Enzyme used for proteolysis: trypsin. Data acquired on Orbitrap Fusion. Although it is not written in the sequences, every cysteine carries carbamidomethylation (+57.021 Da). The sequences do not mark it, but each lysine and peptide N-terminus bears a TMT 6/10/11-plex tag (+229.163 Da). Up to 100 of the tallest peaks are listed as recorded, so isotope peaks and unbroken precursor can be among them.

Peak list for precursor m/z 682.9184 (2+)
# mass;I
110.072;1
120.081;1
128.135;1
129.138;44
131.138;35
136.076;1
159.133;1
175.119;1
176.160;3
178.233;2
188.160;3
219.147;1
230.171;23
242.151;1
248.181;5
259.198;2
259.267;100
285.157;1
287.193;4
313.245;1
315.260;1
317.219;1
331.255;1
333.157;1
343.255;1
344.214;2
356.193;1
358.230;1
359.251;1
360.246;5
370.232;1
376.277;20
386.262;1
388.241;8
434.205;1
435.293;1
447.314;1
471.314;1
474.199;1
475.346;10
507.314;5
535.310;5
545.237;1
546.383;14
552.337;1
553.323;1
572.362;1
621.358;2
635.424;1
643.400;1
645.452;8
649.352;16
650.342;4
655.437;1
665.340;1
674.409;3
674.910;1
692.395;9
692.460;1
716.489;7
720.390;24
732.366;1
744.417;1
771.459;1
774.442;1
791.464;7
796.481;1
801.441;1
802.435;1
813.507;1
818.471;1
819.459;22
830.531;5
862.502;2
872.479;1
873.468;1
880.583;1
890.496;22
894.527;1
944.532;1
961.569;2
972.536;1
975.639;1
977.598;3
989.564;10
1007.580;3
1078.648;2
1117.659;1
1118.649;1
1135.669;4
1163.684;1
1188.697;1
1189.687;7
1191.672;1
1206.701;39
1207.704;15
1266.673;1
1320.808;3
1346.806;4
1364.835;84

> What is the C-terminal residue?
It is lysine (K).

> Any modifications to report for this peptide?
No, there is none to report.

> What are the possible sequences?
{"GTFNAVAVK": "very high"}

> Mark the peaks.
y1	376.277
y2	475.346
y3	546.383
y4	645.452
y5	716.489
y6	830.531
y7	977.598
y8	1078.648
b1	287.193
b2	388.241
b3	535.310
b4	649.352
b5	720.390
b6	819.459
b7	890.496
b8	989.564
y1-NH3	359.251
y6-NH3	813.507
b2-H2O	370.232
b6-H2O	801.441
b6-NH3	802.435
b7-H2O	872.479
b7-NH3	873.468
b8-NH3	972.536
a1	259.198
a2	360.246
a3	507.314
a4	621.358
a5	692.395
a6	791.464
a7	862.502
a8	961.569
precursor-NH3²⁺	674.409
precursor	1364.835
internal-AVA	242.151
internal-NAV	285.157
internal-FNA	333.157
internal-NAVA	356.193
internal-TFNA	434.205
imm F	120.081
cleaved tag	230.171
tag reporter	128.135
tag reporter	129.138
tag reporter	131.138
precursor-NH3²⁺ 13C	674.910